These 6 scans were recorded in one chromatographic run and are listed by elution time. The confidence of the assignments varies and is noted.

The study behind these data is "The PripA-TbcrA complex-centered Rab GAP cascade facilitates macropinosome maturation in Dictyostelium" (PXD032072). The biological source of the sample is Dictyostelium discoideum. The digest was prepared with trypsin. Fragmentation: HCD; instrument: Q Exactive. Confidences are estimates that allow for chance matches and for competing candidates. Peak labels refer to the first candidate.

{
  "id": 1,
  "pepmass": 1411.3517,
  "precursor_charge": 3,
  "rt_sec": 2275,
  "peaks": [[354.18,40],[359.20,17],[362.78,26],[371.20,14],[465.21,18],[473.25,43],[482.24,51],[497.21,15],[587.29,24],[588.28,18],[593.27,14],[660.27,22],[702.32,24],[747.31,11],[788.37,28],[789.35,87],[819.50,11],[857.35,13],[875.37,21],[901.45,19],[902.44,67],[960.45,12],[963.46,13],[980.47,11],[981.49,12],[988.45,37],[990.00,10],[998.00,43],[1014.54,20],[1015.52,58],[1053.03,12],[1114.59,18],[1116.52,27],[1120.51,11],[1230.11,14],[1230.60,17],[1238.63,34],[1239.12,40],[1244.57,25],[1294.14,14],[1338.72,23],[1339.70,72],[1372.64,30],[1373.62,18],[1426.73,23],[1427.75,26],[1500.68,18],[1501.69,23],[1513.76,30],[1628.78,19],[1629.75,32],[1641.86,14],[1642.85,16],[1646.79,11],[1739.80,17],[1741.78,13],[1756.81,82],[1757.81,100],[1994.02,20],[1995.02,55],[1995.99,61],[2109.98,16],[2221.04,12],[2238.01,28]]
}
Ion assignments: 354.18 (internal QQP), 359.20 (y3), 473.25 (y4), 482.24 (internal QQQP), 497.21 (b5), 588.28 (y5), 660.27 (b6), 702.32 (y6), 747.31 (b7), 789.35 (y7), 857.35 (b8-H2O), 875.37 (b8), 902.44 (y8), 960.45 (a9), 988.45 (b9), 998.00 (y18++), 1015.52 (y9), 1053.03 (y19-H2O++), 1114.59 (y10), 1116.52 (b10), 1230.11 (y22-NH3++), 1238.63 (y22++), 1244.57 (b11), 1294.14 (y23-NH3++), 1339.70 (y12), 1372.64 (b12), 1426.73 (y13), 1427.75 (y13 isotope), 1500.68 (b13), 1501.69 (b13 isotope), 1513.76 (y14), 1739.80 (b15-NH3), 1756.81 (b15), 1757.81 (b15 isotope), 1995.02 (y18), 2109.98 (b18), 2238.01 (b19)
First choice: HGSTNYSQLQQQQQQPQQQPQQQSSPQVIISNN[Deamidated]NSPR
Est. probability: 0.60
Also possible: HGSTNYSQLQQQQQQPQQQPQQQSSPQVIISN[Deamidated]NNSPR (prob. 0.35)
The site of the modification is ambiguous.
Protein match: PH domain-containing protein DDB_G0275795 (DDB_G0275795, Q1ZXL0)
Protein's organism: Dictyostelium discoideum

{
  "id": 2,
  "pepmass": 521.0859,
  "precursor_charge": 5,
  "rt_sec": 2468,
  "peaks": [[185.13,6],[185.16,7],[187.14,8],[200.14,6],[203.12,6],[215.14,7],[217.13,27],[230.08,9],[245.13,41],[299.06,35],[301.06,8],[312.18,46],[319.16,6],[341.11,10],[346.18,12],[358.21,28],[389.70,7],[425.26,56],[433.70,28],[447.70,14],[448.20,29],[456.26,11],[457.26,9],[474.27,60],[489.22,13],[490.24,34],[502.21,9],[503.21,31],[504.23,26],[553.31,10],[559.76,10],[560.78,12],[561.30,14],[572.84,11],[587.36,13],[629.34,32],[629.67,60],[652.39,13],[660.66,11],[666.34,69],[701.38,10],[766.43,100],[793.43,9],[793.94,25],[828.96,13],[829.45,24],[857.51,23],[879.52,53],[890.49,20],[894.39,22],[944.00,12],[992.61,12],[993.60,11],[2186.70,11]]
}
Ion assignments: 230.08 (internal GGD), 312.18 (y2), 346.18 (internal TPF), 358.21 (b6++), 425.26 (y3), 456.26 (b4-H2O), 474.27 (b4), 587.36 (b5), 629.34 (y17+++), 629.67 (y17+++ isotope), 652.39 (y5), 766.43 (y6), 793.43 (y13++), 793.94 (y13++ isotope), 828.96 (y14++), 829.45 (b8), 879.52 (y7), 992.61 (y8)
First choice: KTPFLQGGDAGNREHLINNLIHR selected as M+1
Est. probability: 0.98
Mods: none
Monoisotopic mass: 2599.3732 Da
Protein match: Large ribosomal subunit protein uL30 (rpl7, P11874)
Protein's organism: Dictyostelium discoideum

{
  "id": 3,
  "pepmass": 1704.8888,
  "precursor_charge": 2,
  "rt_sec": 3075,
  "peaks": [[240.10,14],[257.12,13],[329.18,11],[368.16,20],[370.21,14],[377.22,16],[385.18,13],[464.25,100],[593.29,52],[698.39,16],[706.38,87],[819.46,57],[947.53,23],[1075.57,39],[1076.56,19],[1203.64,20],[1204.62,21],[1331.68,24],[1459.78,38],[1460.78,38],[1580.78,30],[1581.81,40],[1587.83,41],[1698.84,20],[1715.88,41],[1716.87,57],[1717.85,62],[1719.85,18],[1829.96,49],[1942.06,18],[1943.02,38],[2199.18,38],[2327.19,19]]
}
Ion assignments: 329.18 (b3), 370.21 (internal QIQ), 377.22 (y3), 385.18 (internal QQQ), 464.25 (y4), 593.29 (y5), 698.39 (b6), 706.38 (y6), 819.46 (y7), 947.53 (y8), 1075.57 (y9), 1203.64 (y10), 1331.68 (y11), 1459.78 (y12), 1460.78 (y12 isotope), 1587.83 (y13), 1698.84 (y14-H2O), 1716.87 (y14), 1829.96 (y15), 1943.02 (y16), 2199.18 (y18), 2327.19 (y19)
First choice: SLQIQQQQQQQQLLQ[Deamidated]QQQQQQILESTTR
Est. probability: 0.70
Also possible: SLQIQQQQQQQQ[Deamidated]LLQQQQQQQILESTTR (prob. 0.05); SLQIQQQQQQQ[Deamidated]QLLQQQQQQQILESTTR (prob. 0.05); anything else (prob. 0.20)
The site of the modification is ambiguous.
Protein match: PH domain-containing protein DDB_G0275795 (DDB_G0275795, Q1ZXL0)
Protein's organism: Dictyostelium discoideum

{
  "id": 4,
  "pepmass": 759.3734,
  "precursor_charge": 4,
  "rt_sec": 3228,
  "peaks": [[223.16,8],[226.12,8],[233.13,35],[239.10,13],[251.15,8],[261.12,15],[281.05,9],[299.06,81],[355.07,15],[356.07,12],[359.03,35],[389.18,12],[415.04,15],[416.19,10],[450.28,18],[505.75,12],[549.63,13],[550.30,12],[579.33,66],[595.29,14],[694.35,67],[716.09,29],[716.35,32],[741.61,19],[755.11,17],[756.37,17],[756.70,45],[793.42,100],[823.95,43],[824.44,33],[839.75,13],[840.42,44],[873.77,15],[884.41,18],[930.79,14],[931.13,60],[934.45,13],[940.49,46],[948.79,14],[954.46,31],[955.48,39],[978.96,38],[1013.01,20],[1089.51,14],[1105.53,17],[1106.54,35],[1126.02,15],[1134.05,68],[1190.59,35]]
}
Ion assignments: 223.16 (internal HL-CO), 226.12 (b3-H2O), 251.15 (internal HL), 450.28 (y3), 549.63 (y13+++), 579.33 (y4), 694.35 (y5), 716.09 (y25++++), 756.37 (y19+++), 756.70 (y19+++ isotope), 793.42 (y6), 823.95 (y13++), 839.75 (y21+++), 930.79 (y24+++), 940.49 (y7), 954.46 (y25+++), 978.96 (b19++), 1105.53 (y18++), 1134.05 (y19++), 1190.59 (y20++)
First choice: ATAGDTHLGGEDFDNRLVSHFVDEFKR selected as M+1
Est. probability: 0.98
Mods: none
Monoisotopic mass: 3032.4377 Da
Protein match: Heat shock cognate 70 kDa protein 1 (hspB, P36415)
Protein's organism: Dictyostelium discoideum

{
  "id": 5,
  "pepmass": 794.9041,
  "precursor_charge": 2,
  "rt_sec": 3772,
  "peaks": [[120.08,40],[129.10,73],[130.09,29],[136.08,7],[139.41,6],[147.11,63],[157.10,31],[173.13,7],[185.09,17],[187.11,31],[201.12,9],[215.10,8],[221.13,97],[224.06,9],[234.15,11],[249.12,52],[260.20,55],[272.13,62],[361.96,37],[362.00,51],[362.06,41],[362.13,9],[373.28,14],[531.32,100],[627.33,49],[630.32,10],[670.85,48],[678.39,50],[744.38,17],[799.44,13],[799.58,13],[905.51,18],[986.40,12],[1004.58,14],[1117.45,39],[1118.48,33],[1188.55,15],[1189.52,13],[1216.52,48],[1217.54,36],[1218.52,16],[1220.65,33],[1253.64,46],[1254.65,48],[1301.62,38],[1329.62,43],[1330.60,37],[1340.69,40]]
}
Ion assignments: 120.08 (F immonium), 129.10 (y1-H2O), 130.09 (y1-NH3), 147.11 (y1), 157.10 (internal SP-CO), 185.09 (internal SP), 187.11 (internal VS), 221.13 (a2), 249.12 (b2), 260.20 (y2), 373.28 (y3), 627.33 (y11++), 670.85 (y12++), 744.38 (y13++), 986.40 (b9), 1117.45 (b10), 1216.52 (b11), 1253.64 (y11), 1254.65 (y11 isotope), 1301.62 (a12), 1329.62 (b12), 1340.69 (y12)
First choice: TFSPEEVSSMVLLK with a sodium ion in place of a proton (+21.982 Da); the site is not settled
Est. probability: 0.90
Protein match: Heat shock cognate 70 kDa protein 2 (hspE-1, Q557E0)
Protein's organism: Dictyostelium discoideum

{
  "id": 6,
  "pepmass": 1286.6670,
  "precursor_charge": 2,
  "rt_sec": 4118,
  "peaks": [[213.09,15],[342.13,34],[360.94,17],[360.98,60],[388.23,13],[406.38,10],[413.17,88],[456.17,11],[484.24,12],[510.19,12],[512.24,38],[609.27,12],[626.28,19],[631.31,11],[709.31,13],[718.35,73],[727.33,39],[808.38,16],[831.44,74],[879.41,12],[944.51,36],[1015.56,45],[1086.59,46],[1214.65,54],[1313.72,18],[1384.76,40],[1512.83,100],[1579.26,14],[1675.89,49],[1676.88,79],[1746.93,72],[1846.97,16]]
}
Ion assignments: 213.09 (internal PD), 342.13 (internal PDE), 413.17 (internal PDEA), 456.17 (internal NPDE), 512.24 (internal PDEAV), 631.31 (y6), 709.31 (b7-H2O), 718.35 (y7), 727.33 (b7), 808.38 (b8-H2O), 831.44 (y8), 879.41 (b9-H2O), 944.51 (y9), 1015.56 (y10), 1086.59 (y11), 1214.65 (y12), 1313.72 (y13), 1384.76 (y14), 1512.83 (y16), 1675.89 (y17), 1676.88 (y17 isotope), 1746.93 (y18)
First choice: SINPDEAVAYGAAVQAAILSGD[Dehydrated]KSSR
Est. probability: 0.60
Also possible: SINPDEAVAYGAAVQAAILSGDKS[Dehydrated]SR (prob. 0.05); SINPDEAVAYGAAVQAAILSGDKSS[Dehydrated]R (prob. 0.05); anything else (prob. 0.30)
The site of the modification is ambiguous.